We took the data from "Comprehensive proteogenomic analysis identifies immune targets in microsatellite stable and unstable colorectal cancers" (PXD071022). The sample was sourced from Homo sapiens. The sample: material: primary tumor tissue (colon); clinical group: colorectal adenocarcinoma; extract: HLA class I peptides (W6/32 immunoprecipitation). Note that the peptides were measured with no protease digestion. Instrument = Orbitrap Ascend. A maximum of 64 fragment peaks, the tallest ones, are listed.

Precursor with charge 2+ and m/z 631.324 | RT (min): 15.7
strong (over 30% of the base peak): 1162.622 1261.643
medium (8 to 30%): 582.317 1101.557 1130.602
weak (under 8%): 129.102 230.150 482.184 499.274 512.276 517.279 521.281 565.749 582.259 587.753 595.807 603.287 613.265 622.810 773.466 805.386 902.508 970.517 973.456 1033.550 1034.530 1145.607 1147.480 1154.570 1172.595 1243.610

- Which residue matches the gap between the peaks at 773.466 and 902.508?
  The match is glutamate (E): gap 129.042, residue mass 129.043.

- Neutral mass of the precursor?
  1260.633 Da, where the mass equals 2 times (m/z − 1.00728).

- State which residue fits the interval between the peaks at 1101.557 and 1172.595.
  A residue mass of 71.037, that of alanine (A), matches the observed gap of 71.038.

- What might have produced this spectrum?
  #1 MPMEERKAKAA, 0.99

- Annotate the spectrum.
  {"1261.643": "prec", "1130.602": "y10", "1101.557": "b9", "1172.595": "b10", "1033.550": "y9", "622.810": "prec-NH3(2+)", "773.466": "y7", "517.279": "y9(2+)", "973.456": "b8", "902.508": "y8"}

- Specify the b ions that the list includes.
  b8, b9 and b10.

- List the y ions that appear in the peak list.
  y7, y8, y9 and y10.